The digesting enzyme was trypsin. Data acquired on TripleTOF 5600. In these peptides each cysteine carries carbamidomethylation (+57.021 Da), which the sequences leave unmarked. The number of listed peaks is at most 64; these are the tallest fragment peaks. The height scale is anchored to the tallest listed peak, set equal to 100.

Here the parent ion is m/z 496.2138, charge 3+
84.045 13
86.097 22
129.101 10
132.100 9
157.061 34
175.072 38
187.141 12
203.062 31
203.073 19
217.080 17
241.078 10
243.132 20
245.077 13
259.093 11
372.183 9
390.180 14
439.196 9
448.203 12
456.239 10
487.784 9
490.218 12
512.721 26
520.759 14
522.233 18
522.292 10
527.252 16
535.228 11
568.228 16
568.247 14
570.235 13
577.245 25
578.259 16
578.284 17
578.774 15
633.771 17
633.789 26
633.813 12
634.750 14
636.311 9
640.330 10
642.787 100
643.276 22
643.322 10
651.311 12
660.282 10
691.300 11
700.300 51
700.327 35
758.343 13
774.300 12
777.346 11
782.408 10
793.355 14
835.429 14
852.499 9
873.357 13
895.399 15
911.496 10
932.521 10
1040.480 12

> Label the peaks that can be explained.
132.10 (y1), 390.18 (y3), 527.25 (y4), 782.41 (y6), 456.24 (y7²⁺), 1040.48 (y8), 520.76 (y8²⁺), 578.26 (y9²⁺), 642.79 (y10²⁺), 700.30 (y11²⁺), 203.06 (b2), 243.13 (y2-H2O), 372.18 (y3-H2O), 633.79 (y10-H2O²⁺), 691.30 (y11-H2O²⁺), 175.07 (a2), 490.22 (parent-H2O³⁺), 84.05 (immonium E-H2O), 86.10 (immonium L/I)

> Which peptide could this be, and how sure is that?
SDEDEERVHEEL, probability 0.99

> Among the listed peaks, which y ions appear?
y1, y3, y4, y6, y7, y8, y9, y10 and y11.